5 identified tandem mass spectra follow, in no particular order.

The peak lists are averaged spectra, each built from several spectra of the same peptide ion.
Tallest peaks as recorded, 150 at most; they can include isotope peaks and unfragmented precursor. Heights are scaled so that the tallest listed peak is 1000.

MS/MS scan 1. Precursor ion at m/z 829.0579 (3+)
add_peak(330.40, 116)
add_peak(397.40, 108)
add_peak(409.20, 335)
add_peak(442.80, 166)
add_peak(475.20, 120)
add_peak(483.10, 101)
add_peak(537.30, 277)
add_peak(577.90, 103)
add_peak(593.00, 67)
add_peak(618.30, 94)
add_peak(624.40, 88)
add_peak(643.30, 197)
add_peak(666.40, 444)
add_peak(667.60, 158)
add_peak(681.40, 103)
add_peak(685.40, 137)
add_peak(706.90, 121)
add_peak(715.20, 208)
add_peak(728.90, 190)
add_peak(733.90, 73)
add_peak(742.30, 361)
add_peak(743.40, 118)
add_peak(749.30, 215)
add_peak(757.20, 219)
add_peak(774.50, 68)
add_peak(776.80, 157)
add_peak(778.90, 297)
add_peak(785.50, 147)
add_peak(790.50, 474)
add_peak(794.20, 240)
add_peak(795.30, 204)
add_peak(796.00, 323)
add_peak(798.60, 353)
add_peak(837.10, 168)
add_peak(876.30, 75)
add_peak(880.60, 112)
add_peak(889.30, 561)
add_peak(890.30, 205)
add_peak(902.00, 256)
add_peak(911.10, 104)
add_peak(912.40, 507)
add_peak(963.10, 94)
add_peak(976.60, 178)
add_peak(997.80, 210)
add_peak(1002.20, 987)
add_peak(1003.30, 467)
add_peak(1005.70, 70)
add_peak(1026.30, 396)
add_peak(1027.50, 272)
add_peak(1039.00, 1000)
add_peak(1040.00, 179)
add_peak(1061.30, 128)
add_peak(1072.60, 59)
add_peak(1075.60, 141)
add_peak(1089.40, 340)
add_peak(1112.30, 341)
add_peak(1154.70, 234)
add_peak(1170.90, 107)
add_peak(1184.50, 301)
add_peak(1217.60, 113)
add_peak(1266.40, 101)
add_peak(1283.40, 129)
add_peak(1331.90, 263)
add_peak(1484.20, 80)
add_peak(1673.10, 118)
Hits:
  DPYVEWVISLEQNVM[+15.9949]EGAFDK - confident, 99%
Mods: oxidation on M15 | Calculated mass: 2484.1519 Da | Stretches of unproven order: D1-V4, E5-W6, M15-E16, G17-A18, D20-K21
Annotation: [(409.20, "y3+"), (475.20, "b4+"), (537.30, "y5+"), (577.90, "y10++"), (593.00, "b10-H2O++"), (666.40, "y6+ or b11++"), (742.30, "y13++"), (790.50, "b6+"), (798.60, "y14++"), (837.10, "b14++"), (889.30, "b7+"), (890.30, "b7+ isotope"), (912.40, "y8+"), (1005.70, "y17++"), (1026.30, "y9+"), (1027.50, "y9+ isotope"), (1039.00, "b18++"), (1072.60, "b9-NH3+"), (1089.40, "b9+"), (1112.30, "b19++"), (1154.70, "y10+"), (1283.40, "y11+")]

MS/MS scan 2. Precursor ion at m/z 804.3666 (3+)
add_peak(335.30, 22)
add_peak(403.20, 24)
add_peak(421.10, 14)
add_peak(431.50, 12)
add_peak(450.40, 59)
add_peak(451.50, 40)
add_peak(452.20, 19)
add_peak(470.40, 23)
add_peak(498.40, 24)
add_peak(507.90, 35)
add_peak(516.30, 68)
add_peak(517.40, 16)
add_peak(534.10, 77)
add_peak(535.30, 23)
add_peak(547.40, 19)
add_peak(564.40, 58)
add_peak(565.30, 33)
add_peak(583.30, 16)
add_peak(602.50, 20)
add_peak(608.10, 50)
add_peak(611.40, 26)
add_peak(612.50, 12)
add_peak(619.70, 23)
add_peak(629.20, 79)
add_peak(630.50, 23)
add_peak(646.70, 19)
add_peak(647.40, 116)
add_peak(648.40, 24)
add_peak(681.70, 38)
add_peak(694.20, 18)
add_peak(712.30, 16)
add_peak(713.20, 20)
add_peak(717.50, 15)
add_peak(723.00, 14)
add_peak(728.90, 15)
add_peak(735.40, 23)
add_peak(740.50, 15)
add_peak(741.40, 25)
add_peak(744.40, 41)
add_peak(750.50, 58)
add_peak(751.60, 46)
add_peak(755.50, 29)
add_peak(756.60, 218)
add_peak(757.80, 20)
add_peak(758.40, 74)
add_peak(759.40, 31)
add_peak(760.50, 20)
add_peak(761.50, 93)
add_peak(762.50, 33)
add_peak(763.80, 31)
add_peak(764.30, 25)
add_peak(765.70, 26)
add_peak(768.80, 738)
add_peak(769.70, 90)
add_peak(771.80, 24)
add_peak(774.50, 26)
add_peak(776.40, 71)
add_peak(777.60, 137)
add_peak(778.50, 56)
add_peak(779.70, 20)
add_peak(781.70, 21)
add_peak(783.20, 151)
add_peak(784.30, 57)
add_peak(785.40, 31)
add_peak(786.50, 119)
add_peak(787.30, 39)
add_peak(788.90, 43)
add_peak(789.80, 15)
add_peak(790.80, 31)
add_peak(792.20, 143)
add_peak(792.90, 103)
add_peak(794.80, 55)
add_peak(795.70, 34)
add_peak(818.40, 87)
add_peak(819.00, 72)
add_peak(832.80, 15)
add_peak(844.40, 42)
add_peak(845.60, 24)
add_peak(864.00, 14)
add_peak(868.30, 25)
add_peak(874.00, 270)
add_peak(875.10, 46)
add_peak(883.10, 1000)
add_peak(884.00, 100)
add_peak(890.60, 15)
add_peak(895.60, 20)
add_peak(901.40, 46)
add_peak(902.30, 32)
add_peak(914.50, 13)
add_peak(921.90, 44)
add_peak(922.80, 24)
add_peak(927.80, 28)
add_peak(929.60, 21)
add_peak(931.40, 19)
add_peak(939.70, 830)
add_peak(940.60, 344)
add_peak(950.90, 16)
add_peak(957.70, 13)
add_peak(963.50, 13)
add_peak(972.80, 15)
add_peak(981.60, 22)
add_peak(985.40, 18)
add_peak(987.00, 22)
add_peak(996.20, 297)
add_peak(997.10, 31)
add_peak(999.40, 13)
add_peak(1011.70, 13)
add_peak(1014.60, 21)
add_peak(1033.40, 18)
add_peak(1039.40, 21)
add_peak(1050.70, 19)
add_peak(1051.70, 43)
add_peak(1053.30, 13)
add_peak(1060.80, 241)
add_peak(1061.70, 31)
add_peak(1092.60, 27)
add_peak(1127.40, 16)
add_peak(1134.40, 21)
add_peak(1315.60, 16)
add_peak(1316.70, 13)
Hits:
  GSM[+15.9949]ELLENC[+57.0215]FSLLHAQDDTSK - confident, 99%
Mods: oxidation on M3 and carbamidomethylation on C9 | Calculated mass: 2410.0781 Da | Stretches of unproven order: G1-M3, C9-S11, A15-D17, T19-K21
Annotation: [(335.30, "y3+"), (403.20, "b4-H2O+"), (450.40, "y4+"), (516.30, "b5-H2O+"), (517.40, "b5-H2O+ isotope"), (564.40, "y10++"), (647.40, "b6+"), (648.40, "b6+ isotope"), (758.40, "b7-H2O+"), (759.40, "b7-H2O+ isotope"), (761.50, "y13++"), (764.30, "y7+"), (776.40, "b7+"), (818.40, "y14++"), (874.00, "y15-H2O++"), (883.10, "y15++"), (901.40, "y8+"), (902.30, "y8+ isotope"), (939.70, "y16++"), (996.20, "y17++"), (1014.60, "y9+"), (1060.80, "y18++")]

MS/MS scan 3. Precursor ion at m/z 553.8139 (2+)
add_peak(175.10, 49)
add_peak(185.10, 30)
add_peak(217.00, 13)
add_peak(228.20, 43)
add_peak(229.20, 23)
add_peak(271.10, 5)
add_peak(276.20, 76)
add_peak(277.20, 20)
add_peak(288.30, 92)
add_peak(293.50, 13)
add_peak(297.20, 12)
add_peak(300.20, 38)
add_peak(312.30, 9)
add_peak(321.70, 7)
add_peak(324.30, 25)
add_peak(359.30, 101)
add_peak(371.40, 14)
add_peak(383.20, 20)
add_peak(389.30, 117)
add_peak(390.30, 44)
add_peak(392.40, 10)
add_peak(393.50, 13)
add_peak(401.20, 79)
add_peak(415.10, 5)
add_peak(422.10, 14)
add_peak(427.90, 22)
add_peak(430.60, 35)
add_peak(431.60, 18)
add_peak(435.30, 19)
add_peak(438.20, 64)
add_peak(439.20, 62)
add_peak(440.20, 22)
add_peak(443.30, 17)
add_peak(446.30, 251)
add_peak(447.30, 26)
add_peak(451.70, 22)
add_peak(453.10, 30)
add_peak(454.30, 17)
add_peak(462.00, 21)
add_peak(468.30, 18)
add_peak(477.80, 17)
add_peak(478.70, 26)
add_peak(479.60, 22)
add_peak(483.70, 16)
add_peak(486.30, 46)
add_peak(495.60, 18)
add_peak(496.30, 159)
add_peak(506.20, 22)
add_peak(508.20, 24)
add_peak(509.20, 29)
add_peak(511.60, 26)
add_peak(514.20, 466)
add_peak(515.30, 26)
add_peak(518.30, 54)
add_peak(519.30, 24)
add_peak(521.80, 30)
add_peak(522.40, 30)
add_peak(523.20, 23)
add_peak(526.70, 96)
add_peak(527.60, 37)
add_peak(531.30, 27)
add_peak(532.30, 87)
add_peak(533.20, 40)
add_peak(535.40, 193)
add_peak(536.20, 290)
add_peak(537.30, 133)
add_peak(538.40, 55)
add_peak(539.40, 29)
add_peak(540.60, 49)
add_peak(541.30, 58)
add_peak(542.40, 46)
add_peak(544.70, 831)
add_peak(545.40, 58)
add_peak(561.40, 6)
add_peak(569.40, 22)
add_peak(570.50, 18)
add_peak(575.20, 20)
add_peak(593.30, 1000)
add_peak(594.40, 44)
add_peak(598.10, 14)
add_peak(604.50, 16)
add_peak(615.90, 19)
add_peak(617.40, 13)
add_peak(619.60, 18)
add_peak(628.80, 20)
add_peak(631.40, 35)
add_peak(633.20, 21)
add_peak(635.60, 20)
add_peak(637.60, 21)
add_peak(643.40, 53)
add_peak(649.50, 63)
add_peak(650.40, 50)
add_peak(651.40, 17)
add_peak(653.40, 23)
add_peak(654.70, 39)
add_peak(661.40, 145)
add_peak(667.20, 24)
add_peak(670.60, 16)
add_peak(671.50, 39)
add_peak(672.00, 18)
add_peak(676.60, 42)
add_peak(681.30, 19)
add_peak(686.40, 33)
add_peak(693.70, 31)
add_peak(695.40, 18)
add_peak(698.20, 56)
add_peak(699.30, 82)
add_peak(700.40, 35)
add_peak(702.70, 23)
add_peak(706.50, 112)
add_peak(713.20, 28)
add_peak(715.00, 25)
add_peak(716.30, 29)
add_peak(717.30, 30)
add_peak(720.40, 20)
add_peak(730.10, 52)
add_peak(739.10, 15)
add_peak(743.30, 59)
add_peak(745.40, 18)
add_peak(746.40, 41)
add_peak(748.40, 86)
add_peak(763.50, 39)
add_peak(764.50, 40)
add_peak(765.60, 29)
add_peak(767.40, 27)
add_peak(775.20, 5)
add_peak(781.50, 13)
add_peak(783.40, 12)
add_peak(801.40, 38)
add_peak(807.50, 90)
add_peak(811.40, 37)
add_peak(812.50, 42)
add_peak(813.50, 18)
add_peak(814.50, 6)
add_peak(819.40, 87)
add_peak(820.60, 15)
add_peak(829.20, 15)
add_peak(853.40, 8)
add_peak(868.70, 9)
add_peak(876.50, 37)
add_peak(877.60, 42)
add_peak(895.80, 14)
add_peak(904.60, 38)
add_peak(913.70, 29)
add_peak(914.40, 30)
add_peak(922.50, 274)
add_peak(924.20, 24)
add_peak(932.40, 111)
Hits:
  ALDTLFSAIR - confident, 99%
Mods: none | Calculated mass: 1105.6132 Da | Stretches of unproven order: A1-L2
Annotation: [(175.10, "y1+"), (185.10, "b2+"), (288.30, "y2+"), (300.20, "b3+"), (359.30, "y3+"), (383.20, "b4-H2O+"), (401.20, "b4+"), (446.30, "y4+"), (447.30, "y4+ isotope"), (496.30, "b5-H2O+"), (514.20, "b5+"), (515.30, "b5+ isotope"), (544.70, "prec-H2O++"), (593.30, "y5+"), (594.40, "y5+ isotope"), (643.40, "b6-H2O+"), (661.40, "b6+"), (706.50, "y6+"), (748.40, "b7+"), (801.40, "b8-H2O+"), (807.50, "y7+"), (819.40, "b8+"), (820.60, "b8+ isotope"), (922.50, "y8+"), (932.40, "b9+")]

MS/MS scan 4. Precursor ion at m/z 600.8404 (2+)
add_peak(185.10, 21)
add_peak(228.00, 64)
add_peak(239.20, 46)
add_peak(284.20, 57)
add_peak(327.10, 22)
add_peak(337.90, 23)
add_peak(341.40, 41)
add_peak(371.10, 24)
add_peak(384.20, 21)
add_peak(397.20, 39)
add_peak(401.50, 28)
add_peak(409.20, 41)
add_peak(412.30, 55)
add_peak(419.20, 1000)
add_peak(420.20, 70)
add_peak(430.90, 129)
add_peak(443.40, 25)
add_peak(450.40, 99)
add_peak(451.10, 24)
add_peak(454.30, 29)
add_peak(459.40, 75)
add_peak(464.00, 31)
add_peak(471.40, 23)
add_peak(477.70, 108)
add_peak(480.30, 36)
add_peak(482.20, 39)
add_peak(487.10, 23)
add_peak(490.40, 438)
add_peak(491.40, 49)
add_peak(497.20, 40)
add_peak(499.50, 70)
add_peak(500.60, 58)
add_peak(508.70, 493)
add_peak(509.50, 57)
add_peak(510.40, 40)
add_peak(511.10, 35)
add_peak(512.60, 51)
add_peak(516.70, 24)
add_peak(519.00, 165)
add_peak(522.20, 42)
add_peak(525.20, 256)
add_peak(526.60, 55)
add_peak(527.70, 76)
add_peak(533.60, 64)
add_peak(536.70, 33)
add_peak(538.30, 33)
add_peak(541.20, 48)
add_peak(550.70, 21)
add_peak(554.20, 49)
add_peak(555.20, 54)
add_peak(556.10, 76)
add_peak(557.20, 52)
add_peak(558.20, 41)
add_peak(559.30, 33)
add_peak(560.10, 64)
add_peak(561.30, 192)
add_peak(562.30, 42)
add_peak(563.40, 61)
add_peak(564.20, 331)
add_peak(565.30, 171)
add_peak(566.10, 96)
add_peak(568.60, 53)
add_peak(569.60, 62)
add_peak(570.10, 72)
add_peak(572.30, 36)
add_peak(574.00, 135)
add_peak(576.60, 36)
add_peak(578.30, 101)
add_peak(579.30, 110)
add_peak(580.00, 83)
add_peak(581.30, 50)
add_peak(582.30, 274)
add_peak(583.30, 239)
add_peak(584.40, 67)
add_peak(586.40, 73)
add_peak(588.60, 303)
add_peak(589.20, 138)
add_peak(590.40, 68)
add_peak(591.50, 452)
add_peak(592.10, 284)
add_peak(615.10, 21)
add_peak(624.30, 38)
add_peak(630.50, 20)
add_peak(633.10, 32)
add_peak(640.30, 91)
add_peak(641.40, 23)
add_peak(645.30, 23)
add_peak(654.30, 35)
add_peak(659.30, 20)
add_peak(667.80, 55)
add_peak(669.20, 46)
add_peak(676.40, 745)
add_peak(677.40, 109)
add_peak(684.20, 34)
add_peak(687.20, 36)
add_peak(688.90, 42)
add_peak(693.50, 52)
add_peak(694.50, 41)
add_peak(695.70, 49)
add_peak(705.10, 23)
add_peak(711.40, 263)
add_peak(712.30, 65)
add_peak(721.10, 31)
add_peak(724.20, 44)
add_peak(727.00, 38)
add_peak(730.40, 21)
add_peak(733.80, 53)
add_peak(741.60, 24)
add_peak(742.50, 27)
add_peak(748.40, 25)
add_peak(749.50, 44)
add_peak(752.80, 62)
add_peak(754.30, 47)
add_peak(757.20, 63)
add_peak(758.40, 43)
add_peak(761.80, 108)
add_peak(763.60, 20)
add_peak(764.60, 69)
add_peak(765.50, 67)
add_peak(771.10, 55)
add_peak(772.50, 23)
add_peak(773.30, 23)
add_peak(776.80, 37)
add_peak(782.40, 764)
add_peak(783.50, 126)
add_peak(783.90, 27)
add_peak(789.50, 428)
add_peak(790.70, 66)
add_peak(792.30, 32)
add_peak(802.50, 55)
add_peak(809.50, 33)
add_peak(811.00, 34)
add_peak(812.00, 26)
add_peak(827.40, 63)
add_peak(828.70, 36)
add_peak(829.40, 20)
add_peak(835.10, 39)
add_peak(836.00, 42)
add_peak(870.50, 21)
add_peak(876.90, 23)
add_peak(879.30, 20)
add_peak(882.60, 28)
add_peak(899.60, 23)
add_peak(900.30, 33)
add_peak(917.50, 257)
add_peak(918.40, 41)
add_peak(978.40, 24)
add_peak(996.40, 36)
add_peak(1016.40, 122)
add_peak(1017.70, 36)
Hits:
  AIVQIDAAPFR - confident, 99%
Mods: none | Calculated mass: 1199.6663 Da | Stretches of unproven order: A1-I2, P9-R11
Annotation: [(185.10, "b2+"), (284.20, "b3+"), (412.30, "b4+"), (419.20, "y3+"), (420.20, "y3+ isotope"), (450.40, "y8-H2O++"), (490.40, "y4+"), (491.40, "y4+ isotope"), (508.70, "y9++"), (525.20, "b5+"), (561.30, "y5+"), (562.30, "y5+ isotope"), (591.50, "prec-H2O++"), (640.30, "b6+"), (641.40, "b6+ isotope"), (659.30, "y6-NH3+"), (676.40, "y6+"), (677.40, "y6+ isotope"), (711.40, "b7+"), (712.30, "b7+ isotope"), (782.40, "b8+"), (783.50, "b8+ isotope"), (789.50, "y7+"), (917.50, "y8+"), (918.40, "y8+ isotope"), (1016.40, "y9+")]

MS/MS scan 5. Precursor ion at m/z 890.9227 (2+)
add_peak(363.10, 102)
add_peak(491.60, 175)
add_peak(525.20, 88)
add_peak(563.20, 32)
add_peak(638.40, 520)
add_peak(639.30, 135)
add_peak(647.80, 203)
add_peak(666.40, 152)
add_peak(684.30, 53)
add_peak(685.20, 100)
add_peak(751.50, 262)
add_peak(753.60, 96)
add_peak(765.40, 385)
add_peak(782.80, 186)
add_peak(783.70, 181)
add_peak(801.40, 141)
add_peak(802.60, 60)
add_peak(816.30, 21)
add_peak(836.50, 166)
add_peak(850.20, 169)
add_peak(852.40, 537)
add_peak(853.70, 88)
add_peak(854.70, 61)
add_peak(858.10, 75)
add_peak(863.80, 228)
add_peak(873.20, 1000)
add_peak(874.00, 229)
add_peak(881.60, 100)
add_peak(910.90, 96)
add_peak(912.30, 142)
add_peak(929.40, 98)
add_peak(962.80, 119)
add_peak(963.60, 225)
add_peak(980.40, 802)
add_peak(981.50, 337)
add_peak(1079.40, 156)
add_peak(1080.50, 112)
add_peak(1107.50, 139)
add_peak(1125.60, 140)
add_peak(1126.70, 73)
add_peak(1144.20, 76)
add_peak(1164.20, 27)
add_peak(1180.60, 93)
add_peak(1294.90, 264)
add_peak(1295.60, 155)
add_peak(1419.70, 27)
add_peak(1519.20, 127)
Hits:
  EEDINTVQTIM[+15.9949]QTSR - confident, 99%
Mods: oxidation on M11 | Calculated mass: 1779.8309 Da | Stretches of unproven order: E1-I4, M11-Q12, T13-R15
Annotation: [(363.10, "y3+"), (638.40, "y5+"), (639.30, "y5+ isotope"), (647.80, "y11++"), (684.30, "b6-H2O+"), (685.20, "b6-NH3+"), (751.50, "y6+"), (801.40, "b7+"), (802.60, "b7+ isotope"), (852.40, "y7+"), (929.40, "b8+"), (963.60, "y8-NH3+"), (980.40, "y8+"), (981.50, "y8+ isotope"), (1079.40, "y9+"), (1080.50, "y9+ isotope"), (1125.60, "b10-H2O+"), (1180.60, "y10+"), (1294.90, "y11+")]

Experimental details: Source species: Schizosaccharomyces pombe. Which fragmentation method? CID. Low-resolution MS/MS; allow 0.5 m/z on fragment masses.